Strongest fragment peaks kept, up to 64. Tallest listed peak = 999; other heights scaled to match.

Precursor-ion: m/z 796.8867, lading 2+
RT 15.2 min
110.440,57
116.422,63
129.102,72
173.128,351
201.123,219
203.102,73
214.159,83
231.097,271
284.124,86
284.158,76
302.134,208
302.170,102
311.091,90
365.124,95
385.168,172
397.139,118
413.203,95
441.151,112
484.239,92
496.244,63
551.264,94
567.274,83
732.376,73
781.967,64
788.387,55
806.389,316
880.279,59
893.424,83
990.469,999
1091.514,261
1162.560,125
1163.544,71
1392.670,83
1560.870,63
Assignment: TVTEATPSPSASTESK
Confidence in the match: near certain
Not ruled out: none
Modifications: none
Chemical formula: C65H109N17O29
Theoretical neutral mass: 1591.7577 Da
Precursor mass error: +0.7 ppm
Matched intensity: 74%
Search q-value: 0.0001
From protein: RRM domain-containing protein (ASPBRDRAFT_59357, A0A1L9U5H6)
Residues: 323-338
Taxon: Aspergillus brasiliensis
Observed mass: 1591.759 Da
Residues whose order the peaks leave open: T1-V2, P9-A11, S12-K16
Identified fragments: 551.264 -> y5; 806.389 -> y8; 893.424 -> y9; 990.469 -> y10; 1091.514 -> y11; 1162.560 -> y12; 1392.670 -> y14; 201.123 -> b2; 302.170 -> b3; 129.102 -> y1-H2O; 284.158 -> b3-H2O; 413.203 -> b4-H2O; 484.239 -> b5-H2O; 173.128 -> a2; 788.387 -> parent-NH3^2+; 203.102 -> int(TE-CO); 231.097 -> int(TE); 284.124 -> int(TEA-H2O); 302.134 -> int(TEA)

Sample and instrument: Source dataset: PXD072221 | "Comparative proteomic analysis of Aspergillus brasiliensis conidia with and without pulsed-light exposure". The sample was obtained from Aspergillus brasiliensis CBS 101740. Sample details: strain: CBS 101740; material: conidia; treatment: untreated control; dose: 0 J/cm2. Digested with trypsin. The peptides were measured on Q Exactive HF.